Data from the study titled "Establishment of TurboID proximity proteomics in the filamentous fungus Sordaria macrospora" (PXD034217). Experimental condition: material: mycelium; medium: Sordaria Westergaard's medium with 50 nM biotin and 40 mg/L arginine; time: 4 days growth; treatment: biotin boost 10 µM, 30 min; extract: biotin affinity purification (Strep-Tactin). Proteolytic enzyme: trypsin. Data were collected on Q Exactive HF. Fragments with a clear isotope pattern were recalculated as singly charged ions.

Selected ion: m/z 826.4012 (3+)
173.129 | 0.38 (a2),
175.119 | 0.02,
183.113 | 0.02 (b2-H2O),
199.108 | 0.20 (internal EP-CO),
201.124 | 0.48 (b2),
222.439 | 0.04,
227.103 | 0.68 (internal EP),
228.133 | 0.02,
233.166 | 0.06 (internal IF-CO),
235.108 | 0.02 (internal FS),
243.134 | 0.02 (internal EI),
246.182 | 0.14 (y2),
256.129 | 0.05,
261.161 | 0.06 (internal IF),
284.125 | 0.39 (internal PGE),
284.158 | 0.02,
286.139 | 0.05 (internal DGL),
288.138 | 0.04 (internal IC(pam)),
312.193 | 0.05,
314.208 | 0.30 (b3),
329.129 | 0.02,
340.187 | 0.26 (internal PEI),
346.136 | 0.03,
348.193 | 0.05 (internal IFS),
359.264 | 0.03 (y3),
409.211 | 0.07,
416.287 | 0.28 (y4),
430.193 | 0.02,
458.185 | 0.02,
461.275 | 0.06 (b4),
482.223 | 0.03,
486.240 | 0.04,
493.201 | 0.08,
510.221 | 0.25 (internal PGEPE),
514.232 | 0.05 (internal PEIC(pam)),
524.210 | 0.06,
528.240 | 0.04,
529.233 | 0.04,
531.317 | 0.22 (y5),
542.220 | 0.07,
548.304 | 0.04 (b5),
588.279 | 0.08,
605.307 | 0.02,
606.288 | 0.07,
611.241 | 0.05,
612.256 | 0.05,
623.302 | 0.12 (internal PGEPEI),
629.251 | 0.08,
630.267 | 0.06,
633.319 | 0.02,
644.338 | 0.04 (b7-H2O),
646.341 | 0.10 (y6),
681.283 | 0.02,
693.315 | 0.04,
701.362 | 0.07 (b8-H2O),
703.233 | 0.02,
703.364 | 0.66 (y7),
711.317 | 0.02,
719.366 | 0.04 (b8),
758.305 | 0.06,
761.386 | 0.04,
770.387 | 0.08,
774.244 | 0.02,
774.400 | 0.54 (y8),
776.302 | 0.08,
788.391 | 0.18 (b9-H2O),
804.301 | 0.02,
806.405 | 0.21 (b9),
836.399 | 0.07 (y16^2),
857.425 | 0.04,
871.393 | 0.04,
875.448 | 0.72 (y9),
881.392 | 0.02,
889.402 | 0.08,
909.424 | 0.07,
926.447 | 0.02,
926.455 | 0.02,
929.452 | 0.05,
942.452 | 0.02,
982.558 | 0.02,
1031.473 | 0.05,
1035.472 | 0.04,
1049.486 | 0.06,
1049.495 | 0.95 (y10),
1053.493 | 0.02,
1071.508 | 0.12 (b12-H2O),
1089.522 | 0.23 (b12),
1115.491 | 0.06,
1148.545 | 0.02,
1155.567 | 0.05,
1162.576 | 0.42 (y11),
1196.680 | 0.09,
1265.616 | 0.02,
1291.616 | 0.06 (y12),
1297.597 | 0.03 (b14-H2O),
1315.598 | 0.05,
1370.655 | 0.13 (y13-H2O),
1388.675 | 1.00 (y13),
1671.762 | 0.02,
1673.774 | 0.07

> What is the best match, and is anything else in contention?
TVIFSGGGSPGEPEIC(pam)TAGDDGLVK, fairly high